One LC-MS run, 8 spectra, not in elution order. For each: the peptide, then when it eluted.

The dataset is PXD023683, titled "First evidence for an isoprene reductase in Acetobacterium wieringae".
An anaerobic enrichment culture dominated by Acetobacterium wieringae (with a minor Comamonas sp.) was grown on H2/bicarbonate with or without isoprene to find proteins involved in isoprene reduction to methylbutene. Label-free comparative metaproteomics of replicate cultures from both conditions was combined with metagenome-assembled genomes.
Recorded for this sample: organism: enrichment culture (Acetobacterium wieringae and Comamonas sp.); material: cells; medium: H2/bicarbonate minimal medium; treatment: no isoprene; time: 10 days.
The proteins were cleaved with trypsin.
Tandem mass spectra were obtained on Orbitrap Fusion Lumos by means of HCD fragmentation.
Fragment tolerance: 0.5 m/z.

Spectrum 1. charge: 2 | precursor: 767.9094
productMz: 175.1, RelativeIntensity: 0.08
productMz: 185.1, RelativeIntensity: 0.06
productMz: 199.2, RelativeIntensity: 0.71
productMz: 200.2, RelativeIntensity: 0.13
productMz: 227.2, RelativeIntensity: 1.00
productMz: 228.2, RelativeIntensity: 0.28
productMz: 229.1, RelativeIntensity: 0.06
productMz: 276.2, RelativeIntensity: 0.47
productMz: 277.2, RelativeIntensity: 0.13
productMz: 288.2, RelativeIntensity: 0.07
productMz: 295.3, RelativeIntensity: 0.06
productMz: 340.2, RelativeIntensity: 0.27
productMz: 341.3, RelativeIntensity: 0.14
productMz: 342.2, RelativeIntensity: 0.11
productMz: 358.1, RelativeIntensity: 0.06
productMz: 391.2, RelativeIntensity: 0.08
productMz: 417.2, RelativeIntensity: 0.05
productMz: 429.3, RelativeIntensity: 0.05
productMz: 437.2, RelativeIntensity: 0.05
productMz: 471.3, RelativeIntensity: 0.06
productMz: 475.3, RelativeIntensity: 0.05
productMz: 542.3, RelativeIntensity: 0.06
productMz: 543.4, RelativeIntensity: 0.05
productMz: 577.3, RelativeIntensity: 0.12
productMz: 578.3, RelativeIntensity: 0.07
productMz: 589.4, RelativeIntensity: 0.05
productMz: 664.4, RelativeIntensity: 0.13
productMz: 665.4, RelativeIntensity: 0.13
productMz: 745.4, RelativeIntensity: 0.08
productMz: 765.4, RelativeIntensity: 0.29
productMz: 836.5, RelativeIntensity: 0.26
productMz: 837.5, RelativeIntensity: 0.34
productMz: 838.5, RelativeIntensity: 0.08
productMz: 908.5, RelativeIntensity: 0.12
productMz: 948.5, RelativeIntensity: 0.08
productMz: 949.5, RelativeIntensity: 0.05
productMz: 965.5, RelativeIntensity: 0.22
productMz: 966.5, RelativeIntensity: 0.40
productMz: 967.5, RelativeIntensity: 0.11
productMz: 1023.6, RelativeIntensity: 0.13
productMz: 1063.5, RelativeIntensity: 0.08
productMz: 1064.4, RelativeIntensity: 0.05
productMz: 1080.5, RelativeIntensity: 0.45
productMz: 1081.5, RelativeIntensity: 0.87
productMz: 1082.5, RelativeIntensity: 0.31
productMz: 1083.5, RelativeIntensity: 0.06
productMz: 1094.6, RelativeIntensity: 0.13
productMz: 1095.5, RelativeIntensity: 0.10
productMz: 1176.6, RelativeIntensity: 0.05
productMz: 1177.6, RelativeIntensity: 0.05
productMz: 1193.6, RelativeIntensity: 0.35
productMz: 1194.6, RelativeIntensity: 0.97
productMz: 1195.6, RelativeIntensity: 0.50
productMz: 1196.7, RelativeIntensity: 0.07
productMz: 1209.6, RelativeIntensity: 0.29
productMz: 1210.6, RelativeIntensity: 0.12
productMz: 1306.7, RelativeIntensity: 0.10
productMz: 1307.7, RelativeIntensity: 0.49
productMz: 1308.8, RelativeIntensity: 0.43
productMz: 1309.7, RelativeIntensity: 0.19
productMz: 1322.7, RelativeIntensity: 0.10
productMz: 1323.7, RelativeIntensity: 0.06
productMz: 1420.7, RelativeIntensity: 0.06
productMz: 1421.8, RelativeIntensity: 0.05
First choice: ILVDADYSQIELR (near certain, 99%)
Marked peaks:
y_1	175.1
a_2	199.2
b_2	227.2
y_2	288.2
y_3	417.2
y_6	745.4
y_7	908.5
y_8	1023.6
y_9	1094.6
y_9 13C	1095.5
y_10	1209.6
y_10 13C	1210.6
RT (min): 35.5

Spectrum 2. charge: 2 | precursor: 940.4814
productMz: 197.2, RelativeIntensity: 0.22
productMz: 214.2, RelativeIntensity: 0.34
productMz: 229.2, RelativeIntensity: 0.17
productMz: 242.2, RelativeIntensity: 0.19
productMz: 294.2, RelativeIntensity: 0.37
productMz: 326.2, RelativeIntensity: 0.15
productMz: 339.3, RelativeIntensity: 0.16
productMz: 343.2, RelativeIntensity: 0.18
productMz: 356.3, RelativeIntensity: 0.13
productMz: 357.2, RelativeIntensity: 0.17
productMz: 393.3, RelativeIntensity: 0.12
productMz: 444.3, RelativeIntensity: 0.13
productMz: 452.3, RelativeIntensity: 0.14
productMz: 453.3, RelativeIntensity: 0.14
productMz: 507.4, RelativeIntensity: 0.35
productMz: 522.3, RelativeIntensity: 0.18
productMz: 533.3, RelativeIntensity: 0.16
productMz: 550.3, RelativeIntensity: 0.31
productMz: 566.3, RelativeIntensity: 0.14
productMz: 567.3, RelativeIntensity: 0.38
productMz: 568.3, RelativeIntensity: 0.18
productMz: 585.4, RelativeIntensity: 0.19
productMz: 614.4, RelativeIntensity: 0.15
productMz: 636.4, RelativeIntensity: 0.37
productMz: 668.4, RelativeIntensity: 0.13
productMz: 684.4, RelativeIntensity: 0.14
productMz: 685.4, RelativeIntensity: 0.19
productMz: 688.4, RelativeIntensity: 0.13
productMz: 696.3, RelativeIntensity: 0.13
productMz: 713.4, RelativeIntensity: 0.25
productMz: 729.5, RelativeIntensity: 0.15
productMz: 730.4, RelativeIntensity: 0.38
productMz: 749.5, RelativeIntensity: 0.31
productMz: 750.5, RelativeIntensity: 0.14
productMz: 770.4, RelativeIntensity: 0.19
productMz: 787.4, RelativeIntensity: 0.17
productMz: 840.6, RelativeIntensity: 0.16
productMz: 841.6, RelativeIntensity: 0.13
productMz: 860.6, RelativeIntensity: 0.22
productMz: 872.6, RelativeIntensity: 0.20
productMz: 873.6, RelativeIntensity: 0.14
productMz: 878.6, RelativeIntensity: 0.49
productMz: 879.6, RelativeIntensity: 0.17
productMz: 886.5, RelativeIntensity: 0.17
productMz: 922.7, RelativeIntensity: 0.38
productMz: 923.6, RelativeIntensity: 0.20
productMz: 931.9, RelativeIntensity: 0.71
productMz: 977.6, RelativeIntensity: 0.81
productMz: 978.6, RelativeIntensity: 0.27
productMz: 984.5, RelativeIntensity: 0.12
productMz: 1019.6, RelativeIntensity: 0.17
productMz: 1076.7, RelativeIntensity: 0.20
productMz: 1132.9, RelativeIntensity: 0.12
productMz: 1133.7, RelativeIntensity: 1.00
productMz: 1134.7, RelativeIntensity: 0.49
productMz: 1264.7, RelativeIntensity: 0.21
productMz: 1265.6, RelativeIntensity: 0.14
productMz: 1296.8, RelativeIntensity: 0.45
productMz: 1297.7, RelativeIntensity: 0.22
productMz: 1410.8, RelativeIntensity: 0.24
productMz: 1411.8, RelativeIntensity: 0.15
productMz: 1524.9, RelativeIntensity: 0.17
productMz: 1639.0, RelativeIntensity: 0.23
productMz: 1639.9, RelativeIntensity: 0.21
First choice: QLNNNYGVVEIENVFK (near certain, 99%)
Marked peaks:
a_2	214.2
b_2	242.2
y_2	294.2
b_3-NH3	339.3
b_3	356.3
y_3	393.3
b_4-H2O	452.3
y_4	507.4
b_5-H2O	566.3
b_5-NH3 or y_10++	567.3
y_5	636.4
b_6-H2O	729.5
b_6-NH3	730.4
y_6	749.5
y_6 13C	750.5
b_7-NH3	787.4
y_7-H2O	860.6
y_7	878.6
y_7 13C	879.6
b_8-NH3	886.5
precursor-H2O++	931.9
y_8	977.6
y_8 13C	978.6
b_9-H2O	984.5
y_9	1076.7
y_10	1133.7
y_10 13C	1134.7
y_11	1296.8
y_11 13C	1297.7
y_12	1410.8
y_12 13C	1411.8
y_13	1524.9
y_14	1639.0
y_14 13C	1639.9
RT (min): 39.5

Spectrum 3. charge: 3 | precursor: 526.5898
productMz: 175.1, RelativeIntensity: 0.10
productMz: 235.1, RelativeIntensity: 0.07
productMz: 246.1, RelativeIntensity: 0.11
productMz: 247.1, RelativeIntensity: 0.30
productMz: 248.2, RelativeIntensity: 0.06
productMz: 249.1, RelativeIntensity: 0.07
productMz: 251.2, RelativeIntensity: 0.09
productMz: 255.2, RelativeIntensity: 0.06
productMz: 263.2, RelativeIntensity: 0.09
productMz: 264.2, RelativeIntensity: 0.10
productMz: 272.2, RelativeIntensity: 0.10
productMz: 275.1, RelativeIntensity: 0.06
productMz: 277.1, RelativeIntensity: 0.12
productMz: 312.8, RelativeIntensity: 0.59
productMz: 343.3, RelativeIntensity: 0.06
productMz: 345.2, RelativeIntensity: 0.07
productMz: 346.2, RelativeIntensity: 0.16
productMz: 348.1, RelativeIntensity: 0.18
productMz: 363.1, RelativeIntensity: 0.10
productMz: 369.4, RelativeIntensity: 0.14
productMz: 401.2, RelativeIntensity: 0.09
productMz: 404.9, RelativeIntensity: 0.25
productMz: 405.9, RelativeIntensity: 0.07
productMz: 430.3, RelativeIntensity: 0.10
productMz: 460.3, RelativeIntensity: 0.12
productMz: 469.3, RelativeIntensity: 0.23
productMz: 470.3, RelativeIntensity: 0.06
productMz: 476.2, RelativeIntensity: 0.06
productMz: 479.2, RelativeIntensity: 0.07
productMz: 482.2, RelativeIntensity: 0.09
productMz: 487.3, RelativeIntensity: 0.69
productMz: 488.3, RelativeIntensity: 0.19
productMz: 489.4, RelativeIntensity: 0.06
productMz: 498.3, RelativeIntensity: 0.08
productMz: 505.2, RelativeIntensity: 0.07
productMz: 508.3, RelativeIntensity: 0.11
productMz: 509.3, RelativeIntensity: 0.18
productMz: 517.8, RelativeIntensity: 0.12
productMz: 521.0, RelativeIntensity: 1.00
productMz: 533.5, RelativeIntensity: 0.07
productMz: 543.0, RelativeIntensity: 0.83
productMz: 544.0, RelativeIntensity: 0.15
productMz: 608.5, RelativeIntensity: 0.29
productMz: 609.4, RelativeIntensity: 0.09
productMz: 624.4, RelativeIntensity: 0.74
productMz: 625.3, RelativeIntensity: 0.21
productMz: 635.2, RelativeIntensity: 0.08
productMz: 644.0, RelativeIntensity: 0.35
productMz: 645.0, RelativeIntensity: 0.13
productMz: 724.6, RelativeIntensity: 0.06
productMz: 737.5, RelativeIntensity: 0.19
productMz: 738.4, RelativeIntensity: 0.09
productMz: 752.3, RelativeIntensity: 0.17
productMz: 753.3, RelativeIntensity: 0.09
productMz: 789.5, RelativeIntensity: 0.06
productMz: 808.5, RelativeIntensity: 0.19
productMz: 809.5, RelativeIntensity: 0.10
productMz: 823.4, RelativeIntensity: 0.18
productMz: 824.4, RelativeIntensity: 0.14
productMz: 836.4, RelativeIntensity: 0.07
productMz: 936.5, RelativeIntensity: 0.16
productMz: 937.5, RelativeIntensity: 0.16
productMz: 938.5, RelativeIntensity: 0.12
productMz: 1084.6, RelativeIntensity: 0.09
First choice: QYAMFEAIHGSAPR (near certain, 99%)
Marked peaks:
y_1	175.1
y_2-NH3	255.2
a_2	264.2
y_2	272.2
b_2-NH3	275.1
y_6++	312.8
y_3	343.3
b_3-H2O	345.2
b_3-NH3	346.2
b_3	363.1
y_7++	369.4
y_8++	404.9
y_4	430.3
y_9-H2O++	460.3
y_9++ or y_5-H2O	469.3
b_4-H2O	476.2
y_5	487.3
y_5 13C	488.3
precursor-H2O+++	521.0
y_10++	543.0
y_11++	608.5
y_6	624.4
y_6 13C	625.3
y_12++	644.0
y_7	737.5
y_7 13C	738.4
b_6-H2O	752.3
y_8	808.5
y_8 13C	809.5
b_7-H2O	823.4
y_10	1084.6
RT (min): 31.9

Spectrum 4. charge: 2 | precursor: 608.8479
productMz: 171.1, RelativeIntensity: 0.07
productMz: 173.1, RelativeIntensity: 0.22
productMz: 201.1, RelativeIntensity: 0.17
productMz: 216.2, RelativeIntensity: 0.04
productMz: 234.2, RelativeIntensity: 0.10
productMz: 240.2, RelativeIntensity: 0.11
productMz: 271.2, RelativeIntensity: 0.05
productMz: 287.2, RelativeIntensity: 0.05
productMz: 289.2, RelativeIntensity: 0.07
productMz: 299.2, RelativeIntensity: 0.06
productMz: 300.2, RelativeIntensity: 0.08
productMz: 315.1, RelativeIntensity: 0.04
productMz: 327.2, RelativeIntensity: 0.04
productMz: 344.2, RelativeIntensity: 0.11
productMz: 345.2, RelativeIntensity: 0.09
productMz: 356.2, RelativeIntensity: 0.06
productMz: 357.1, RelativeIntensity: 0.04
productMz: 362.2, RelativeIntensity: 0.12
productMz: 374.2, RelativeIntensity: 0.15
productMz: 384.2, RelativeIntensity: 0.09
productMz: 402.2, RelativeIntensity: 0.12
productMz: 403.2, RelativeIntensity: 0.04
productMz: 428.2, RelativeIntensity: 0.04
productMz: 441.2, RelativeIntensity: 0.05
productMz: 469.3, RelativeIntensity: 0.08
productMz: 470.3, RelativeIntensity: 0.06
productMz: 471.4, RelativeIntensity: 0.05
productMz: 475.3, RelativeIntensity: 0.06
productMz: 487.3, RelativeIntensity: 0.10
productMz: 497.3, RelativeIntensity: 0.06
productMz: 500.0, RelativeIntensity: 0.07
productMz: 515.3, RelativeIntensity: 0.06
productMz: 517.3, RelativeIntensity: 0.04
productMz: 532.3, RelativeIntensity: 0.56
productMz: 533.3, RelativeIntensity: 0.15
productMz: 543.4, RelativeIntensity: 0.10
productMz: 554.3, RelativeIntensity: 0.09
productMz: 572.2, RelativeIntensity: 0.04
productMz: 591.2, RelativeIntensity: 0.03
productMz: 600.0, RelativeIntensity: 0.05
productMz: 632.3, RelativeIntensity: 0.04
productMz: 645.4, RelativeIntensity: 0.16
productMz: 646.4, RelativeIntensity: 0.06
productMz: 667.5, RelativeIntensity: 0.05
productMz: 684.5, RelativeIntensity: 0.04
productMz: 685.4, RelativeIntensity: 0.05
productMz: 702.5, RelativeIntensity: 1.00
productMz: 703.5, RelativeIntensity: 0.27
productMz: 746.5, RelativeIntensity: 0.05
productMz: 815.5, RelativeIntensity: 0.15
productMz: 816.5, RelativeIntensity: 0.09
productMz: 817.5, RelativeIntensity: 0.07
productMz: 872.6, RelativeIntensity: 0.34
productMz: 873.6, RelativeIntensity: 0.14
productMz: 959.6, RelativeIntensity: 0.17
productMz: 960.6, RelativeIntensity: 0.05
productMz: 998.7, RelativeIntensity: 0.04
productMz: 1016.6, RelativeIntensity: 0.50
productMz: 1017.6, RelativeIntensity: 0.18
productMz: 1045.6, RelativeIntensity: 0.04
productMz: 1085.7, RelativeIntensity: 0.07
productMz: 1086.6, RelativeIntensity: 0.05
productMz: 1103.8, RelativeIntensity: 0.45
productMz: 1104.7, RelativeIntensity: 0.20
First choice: LSGSGIGIGLQSK (near certain, 99%)
Marked peaks:
a_2	173.1
b_2	201.1
y_2-H2O	216.2
y_2	234.2
b_3-H2O	240.2
b_4-H2O	327.2
y_3-H2O	344.2
y_3	362.2
a_5	374.2
b_5-H2O	384.2
b_5	402.2
b_5 13C	403.2
y_4	475.3
a_6	487.3
b_6-H2O	497.3
y_5	532.3
y_5 13C	533.3
y_12-H2O++	543.4
b_7-H2O	554.3
b_7	572.2
precursor-H2O++	600.0
y_6	645.4
y_6 13C	646.4
b_8-H2O	667.5
y_7-H2O	684.5
y_7	702.5
y_7 13C	703.5
y_8	815.5
y_8 13C	816.5
y_9	872.6
y_9 13C	873.6
y_10	959.6
y_10 13C	960.6
y_11-H2O	998.7
y_11	1016.6
y_11 13C	1017.6
y_12-H2O	1085.7
y_12	1103.8
y_12 13C	1104.7
RT (min): 31.0

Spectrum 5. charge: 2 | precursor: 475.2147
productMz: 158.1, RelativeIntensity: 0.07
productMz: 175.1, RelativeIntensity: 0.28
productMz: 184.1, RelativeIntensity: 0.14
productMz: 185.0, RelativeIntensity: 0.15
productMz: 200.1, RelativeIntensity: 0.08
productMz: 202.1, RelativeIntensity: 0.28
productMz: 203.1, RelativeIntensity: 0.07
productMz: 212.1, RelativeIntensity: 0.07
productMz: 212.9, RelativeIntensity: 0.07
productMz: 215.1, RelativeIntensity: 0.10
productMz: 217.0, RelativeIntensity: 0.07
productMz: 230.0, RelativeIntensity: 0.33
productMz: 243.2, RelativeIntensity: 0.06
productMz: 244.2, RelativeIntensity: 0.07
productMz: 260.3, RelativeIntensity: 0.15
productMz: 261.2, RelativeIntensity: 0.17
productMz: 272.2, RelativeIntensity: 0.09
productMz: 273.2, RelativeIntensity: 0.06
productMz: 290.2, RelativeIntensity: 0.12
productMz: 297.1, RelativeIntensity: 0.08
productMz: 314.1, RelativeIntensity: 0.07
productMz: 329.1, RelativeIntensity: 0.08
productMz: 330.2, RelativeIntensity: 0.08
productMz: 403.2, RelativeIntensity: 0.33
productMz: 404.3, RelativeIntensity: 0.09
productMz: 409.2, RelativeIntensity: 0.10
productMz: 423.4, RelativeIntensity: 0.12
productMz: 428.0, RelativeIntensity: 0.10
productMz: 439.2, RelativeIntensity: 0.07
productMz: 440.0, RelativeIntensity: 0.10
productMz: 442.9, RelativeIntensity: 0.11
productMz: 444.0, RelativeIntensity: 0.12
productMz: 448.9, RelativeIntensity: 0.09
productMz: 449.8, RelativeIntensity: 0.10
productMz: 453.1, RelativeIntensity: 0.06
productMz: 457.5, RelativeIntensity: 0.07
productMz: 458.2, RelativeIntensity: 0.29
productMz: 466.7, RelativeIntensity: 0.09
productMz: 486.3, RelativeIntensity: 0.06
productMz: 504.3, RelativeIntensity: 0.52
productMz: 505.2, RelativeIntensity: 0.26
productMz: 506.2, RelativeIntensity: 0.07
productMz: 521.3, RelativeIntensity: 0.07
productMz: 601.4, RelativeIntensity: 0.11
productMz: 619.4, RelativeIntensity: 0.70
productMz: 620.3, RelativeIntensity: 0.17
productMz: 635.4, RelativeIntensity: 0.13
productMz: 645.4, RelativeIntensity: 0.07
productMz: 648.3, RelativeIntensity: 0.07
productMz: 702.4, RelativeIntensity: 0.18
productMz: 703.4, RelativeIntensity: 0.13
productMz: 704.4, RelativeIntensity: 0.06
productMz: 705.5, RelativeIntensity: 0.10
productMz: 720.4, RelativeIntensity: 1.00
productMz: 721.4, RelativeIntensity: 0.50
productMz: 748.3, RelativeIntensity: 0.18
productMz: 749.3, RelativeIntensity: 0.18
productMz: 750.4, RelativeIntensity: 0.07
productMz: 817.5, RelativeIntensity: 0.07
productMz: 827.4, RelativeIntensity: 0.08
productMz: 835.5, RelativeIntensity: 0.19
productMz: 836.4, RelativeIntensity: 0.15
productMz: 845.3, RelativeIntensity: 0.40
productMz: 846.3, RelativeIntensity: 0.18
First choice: NDTDTLDR (near certain, 99%)
Marked peaks:
y_1-NH3	158.1
y_1	175.1
a_2	202.1
b_2-H2O	212.1
b_2	230.0
y_2-H2O	272.2
y_2	290.2
b_3-NH3	314.1
y_3	403.2
y_3 13C	404.3
y_4-H2O	486.3
y_4	504.3
y_5-H2O	601.4
y_5	619.4
y_5 13C	620.3
y_6-H2O	702.4
y_6	720.4
y_6 13C	721.4
y_7-H2O	817.5
y_7	835.5
RT (min): 22.0

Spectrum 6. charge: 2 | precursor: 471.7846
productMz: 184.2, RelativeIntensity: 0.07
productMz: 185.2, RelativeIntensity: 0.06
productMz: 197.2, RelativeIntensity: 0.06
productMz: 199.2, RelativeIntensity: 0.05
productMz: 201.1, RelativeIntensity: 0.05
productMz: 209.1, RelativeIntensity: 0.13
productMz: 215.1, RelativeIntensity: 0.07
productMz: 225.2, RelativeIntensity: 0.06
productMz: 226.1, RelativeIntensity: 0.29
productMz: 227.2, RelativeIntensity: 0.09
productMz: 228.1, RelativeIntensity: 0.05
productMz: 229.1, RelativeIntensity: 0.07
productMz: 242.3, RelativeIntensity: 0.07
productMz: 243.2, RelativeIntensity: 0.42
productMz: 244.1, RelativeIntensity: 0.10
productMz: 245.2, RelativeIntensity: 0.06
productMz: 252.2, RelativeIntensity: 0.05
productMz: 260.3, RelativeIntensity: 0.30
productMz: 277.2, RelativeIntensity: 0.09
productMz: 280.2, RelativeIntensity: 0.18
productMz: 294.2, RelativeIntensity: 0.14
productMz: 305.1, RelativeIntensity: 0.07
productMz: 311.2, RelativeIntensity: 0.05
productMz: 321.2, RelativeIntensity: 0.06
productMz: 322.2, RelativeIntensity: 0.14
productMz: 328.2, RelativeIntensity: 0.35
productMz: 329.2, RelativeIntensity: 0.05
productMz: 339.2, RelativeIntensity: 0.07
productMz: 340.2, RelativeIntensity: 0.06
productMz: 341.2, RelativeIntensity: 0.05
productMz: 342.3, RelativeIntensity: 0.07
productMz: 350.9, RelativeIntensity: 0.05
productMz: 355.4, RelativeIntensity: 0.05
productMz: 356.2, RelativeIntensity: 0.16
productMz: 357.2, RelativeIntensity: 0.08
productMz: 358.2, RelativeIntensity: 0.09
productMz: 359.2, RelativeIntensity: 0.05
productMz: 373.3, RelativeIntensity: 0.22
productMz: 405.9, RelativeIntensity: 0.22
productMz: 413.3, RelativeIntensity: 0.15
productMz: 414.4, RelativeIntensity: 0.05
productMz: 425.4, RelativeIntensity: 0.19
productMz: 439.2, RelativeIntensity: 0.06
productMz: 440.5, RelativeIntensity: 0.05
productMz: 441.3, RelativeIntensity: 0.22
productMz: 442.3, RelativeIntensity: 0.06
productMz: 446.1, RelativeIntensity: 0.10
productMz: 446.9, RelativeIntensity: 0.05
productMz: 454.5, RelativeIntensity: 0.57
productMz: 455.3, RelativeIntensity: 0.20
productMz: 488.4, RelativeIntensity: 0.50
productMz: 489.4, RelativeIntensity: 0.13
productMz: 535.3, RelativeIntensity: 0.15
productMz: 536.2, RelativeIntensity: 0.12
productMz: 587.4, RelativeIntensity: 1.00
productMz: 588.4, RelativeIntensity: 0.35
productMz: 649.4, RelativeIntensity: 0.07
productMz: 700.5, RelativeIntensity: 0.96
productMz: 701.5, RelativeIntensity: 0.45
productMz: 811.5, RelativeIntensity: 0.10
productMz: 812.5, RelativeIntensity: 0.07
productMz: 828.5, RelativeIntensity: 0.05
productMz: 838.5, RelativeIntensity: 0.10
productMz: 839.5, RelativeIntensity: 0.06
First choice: NQLVDIIK (near certain, 99%)
Marked peaks:
a_2	215.1
b_2-H2O	225.2
b_2-NH3	226.1
y_2-H2O	242.3
b_2	243.2
y_2	260.3
y_5++	294.2
a_3	328.2
b_3-NH3	339.2
y_3-H2O	355.4
b_3	356.2
y_3	373.3
y_4	488.4
y_4 13C	489.4
y_5	587.4
y_5 13C	588.4
y_6	700.5
y_6 13C	701.5
y_7-NH3	811.5
y_7	828.5
RT (min): 33.3

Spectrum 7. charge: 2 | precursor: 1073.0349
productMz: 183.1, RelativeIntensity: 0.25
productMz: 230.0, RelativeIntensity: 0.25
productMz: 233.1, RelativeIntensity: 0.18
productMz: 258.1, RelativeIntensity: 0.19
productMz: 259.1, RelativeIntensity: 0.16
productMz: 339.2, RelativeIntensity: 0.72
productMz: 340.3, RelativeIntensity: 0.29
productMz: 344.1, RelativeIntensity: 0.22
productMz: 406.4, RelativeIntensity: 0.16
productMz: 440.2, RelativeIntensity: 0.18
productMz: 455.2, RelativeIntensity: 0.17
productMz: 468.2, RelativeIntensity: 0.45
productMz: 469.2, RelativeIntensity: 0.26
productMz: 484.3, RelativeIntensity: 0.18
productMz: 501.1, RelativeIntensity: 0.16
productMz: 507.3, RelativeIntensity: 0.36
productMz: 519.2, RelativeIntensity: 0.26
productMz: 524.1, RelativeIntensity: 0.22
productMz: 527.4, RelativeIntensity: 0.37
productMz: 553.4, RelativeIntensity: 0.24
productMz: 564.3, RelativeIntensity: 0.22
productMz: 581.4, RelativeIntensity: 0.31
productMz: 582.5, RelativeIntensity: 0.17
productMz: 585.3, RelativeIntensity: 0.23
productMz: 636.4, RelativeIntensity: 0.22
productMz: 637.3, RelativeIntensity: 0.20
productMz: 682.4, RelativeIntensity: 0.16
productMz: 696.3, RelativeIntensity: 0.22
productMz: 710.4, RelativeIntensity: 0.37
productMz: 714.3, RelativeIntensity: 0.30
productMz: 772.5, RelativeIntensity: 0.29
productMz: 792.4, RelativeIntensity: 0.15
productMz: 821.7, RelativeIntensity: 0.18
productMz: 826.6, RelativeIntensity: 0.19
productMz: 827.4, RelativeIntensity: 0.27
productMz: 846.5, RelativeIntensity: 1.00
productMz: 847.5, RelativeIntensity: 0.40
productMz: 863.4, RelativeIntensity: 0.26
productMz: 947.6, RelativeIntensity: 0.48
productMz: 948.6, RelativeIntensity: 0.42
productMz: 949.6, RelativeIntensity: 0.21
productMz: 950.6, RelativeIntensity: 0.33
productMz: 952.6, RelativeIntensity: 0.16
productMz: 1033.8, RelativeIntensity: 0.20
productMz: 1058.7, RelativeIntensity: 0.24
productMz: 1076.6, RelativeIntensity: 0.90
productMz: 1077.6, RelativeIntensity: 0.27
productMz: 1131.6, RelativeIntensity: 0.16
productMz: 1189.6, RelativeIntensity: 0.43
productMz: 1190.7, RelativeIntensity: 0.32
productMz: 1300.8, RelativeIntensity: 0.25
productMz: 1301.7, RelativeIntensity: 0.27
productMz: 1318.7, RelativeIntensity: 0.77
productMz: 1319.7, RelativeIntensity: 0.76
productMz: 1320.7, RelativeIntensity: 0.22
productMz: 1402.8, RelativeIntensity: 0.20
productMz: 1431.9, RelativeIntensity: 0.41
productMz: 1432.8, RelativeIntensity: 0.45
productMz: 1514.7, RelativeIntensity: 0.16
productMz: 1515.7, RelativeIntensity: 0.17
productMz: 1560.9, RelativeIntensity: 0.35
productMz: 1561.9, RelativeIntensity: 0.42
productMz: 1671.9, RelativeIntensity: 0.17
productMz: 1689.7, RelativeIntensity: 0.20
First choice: DMPLQEIEIETPLETTTGK (near certain, 99%)
Marked peaks:
b_3	344.1
y_4	406.4
b_4-NH3	440.2
y_5	507.3
b_5	585.3
y_6	636.4
b_6-H2O	696.3
b_6	714.3
b_7	827.4
y_8	846.5
y_8 13C	847.5
y_9	947.6
y_10	1076.6
y_10 13C	1077.6
y_11	1189.6
y_11 13C	1190.7
y_12-H2O	1300.8
y_12-NH3	1301.7
y_12	1318.7
y_12 13C	1319.7
y_13	1431.9
y_13 13C	1432.8
y_14	1560.9
y_14 13C	1561.9
y_15-NH3	1671.9
RT (min): 39.8

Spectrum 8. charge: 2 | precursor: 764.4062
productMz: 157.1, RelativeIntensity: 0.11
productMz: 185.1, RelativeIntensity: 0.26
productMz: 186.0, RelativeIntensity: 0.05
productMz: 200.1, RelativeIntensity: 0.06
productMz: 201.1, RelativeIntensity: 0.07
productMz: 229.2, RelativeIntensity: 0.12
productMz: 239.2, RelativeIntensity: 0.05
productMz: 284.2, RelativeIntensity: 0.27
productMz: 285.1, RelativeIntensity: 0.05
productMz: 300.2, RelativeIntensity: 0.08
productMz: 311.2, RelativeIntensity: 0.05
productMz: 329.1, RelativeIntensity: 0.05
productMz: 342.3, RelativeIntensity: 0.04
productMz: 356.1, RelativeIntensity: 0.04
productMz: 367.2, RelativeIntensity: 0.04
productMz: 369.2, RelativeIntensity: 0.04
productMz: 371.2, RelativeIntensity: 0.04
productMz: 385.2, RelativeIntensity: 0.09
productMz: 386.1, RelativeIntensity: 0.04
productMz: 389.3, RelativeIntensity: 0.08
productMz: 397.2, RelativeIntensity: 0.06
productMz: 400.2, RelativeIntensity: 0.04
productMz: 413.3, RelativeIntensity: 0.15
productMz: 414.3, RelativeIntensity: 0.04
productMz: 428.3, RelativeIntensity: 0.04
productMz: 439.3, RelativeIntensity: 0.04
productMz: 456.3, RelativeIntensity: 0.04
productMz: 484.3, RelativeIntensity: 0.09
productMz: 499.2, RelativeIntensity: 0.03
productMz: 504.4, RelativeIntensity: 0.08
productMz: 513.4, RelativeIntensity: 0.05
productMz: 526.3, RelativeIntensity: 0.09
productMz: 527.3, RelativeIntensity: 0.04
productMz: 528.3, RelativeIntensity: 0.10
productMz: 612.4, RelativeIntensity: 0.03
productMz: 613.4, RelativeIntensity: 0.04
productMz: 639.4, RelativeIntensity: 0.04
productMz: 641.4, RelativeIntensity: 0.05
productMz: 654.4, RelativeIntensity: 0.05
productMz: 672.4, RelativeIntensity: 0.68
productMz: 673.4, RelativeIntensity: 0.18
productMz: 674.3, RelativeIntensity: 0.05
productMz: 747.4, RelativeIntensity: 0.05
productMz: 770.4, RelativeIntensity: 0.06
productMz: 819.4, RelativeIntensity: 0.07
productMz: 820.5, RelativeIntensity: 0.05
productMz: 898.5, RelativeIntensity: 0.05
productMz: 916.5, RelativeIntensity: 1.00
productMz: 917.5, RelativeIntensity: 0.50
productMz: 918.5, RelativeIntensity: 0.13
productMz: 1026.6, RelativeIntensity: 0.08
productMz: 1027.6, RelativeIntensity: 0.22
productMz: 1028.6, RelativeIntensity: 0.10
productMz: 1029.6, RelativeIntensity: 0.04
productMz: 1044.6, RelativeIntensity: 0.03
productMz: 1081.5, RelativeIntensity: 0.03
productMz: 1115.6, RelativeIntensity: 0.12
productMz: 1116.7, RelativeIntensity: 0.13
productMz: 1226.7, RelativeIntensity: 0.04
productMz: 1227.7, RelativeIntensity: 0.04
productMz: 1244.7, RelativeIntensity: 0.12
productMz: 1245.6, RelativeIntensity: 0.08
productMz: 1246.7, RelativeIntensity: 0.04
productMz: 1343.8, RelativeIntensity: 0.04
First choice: ALVEAQPFPADLEK (near certain, 99%)
Marked peaks:
a_2	157.1
b_2	185.1
b_3	284.2
y_3-H2O	371.2
a_4	385.2
y_3	389.3
b_4	413.3
b_4 13C	414.3
a_5	456.3
b_5	484.3
y_4	504.4
b_6	612.4
y_6-H2O	654.4
y_6	672.4
y_6 13C	673.4
y_7	819.4
y_8-H2O	898.5
y_8	916.5
y_8 13C	917.5
y_9-H2O	1026.6
y_9-NH3	1027.6
y_9-NH3 13C	1028.6
y_9	1044.6
y_10	1115.6
y_11-H2O	1226.7
y_11-NH3	1227.7
y_11	1244.7
y_11 13C	1245.6
y_12	1343.8
RT (min): 34.8